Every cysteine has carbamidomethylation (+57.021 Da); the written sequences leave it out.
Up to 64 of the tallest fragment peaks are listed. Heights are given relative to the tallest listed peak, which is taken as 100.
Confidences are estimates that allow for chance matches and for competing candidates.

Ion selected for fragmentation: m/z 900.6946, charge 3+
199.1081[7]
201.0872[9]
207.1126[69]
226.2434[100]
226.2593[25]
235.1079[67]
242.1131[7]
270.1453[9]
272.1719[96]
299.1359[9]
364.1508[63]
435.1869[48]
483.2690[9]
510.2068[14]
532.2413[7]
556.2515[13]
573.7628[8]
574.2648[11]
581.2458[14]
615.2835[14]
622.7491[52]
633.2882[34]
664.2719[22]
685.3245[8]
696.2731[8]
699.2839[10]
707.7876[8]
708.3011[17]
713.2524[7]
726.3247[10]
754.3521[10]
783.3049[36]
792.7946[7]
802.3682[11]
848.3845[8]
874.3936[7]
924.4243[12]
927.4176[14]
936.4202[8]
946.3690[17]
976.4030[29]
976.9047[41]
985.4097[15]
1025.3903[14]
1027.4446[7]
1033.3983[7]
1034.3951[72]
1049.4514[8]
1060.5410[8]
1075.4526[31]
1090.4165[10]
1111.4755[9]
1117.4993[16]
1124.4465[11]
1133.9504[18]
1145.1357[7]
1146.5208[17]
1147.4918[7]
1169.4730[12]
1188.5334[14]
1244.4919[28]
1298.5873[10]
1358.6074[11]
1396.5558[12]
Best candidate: AYEAPTPGSGWAST[Phospho]PGGSYSDAGT[Phospho]PR
Confidence in the match: 95%
PTMs: phosphorylation on T14 and phosphorylation on T24 | Precursor mass error: +1.5 ppm | Intensity explained: 68% | Cleavages seen: 18 of 25 | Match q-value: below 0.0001 | Source protein: Putative transcription elongation factor SPT5 homolog 1 (At4g08350, Q9STN3) | Protein's organism: Arabidopsis thaliana | Measured neutral mass: 2699.062 Da | Order not fixed by the main ion series: A1-Y2, P7-S9, G10-W11, P15-G16, G23-T24, P25-R26
Ion assignments: y2 +PR (272.1719) | y4 +GT[Phospho] (510.2068) | y5 +A (581.2458) | y6 +D (696.2731) | y7 +S (783.3049) | y8 +Y (946.3690) | y9 +S (1033.3983) | y10 +G (1090.4165) | y12 +PG (1244.4919) | y12++ (622.7491) | y13++ +T[Phospho] (713.2524) | y20++ (1034.3951) | b2 +AY (235.1079) | b3 +E (364.1508) | b4 +A (435.1869) | b5 +P (532.2413) | b6 +T (633.2882) | b9 +PGS (874.3936) | b11 +GW (1117.4993) | b12 +A (1188.5334) | y5-H3PO4 (483.2690) | y7-H3PO4 (685.3245) | y8-H3PO4 (848.3845) | y12-H3PO4 (1146.5208) | y12-H3PO4++ (573.7628) | y13-H3PO4++ (664.2719) | y14-H3PO4++ (707.7876) | y20-H3PO4++ (985.4097) | y20-H2O++ (1025.3903) | y22-H2O++ (1124.4465) | b6-H2O (615.2835) | b14-H3PO4 (1358.6074) | a2 (207.1126) | int PT (199.1081) | int EA (201.0872) | int PGS (242.1131) | int APT (270.1453) | int PGSG (299.1359) | int PGSGWA (556.2515) | y12-H3PO4++ M+1 (574.2648)

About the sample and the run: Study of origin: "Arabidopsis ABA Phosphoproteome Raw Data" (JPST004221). The sample is from Arabidopsis thaliana. The sample: strain: Col-0; genotype: wild type; material: root; treatment: abscisic acid (ABA); dose: 50 µM; time: 0 min; extract: phosphopeptide enrichment (HAMMOC). Proteins were digested with trypsin. Note that the data were acquired on Q Exactive with HCD fragmentation.